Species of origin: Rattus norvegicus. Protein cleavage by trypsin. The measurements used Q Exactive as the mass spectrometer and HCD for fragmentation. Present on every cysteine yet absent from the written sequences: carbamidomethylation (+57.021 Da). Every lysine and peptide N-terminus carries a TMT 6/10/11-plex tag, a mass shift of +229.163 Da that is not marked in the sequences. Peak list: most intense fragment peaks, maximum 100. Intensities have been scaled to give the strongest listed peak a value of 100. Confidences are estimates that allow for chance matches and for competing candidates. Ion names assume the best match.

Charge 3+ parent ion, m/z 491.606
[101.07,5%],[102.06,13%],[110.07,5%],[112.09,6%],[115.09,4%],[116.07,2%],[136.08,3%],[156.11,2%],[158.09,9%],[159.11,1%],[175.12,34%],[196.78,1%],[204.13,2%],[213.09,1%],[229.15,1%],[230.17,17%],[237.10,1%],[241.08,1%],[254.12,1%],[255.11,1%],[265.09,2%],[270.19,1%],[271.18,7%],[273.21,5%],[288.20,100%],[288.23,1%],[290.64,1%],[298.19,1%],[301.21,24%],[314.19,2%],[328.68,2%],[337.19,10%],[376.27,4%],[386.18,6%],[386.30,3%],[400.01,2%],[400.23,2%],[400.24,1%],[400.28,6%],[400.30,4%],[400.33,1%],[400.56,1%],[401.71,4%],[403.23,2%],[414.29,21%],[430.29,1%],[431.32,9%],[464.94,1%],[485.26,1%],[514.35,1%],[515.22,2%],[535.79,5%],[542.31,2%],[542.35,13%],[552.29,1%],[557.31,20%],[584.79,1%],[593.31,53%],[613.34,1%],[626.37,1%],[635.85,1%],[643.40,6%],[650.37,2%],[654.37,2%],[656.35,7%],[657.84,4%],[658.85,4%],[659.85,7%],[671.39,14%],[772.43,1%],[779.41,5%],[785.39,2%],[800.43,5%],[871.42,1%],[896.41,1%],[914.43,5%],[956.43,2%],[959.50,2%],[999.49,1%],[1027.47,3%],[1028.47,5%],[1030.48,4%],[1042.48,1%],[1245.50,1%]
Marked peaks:
175.12 → y1 +R
288.20 → y2 +L
403.23 → y3 +D
337.19 → y5++ +NR
401.71 → y6++ +E
301.21 → b1 +A
414.29 → b2 +L
542.35 → b3 +Q
671.39 → b4 +E
800.43 → b5 +E
535.79 → b7++ +NR
593.31 → b8++ +D
158.09 → y1-NH3
270.19 → y2-H2O
271.18 → y2-NH3
542.31 → y4-NH3
656.35 → y5-NH3
328.68 → y5-NH3++
785.39 → y6-NH3
914.43 → y7-NH3
1042.48 → y8-NH3
654.37 → b4-NH3
584.79 → b8-NH3++
273.21 → a1
386.30 → a2
514.35 → a3
643.40 → a4
772.43 → a5
386.18 → internal NRD
515.22 → internal ENRD
101.07 → immonium Q
102.06 → immonium E
112.09 → immonium R-NH3
230.17 → tag ion
ID: ALQEENRDLR
Probability: 99%
Other contenders: n/a
Mods: only the fixed ones; Monoisotopic mass: 1471.7946 Da; Intensity explained: 74%; From protein: Coiled-coil domain containing 6 (Ccdc6, D4AEK9); Residues: 79-88; Protein's organism: Rattus norvegicus; Observed mass: 1471.796 Da; Order not fixed by the main ion series: N6-R7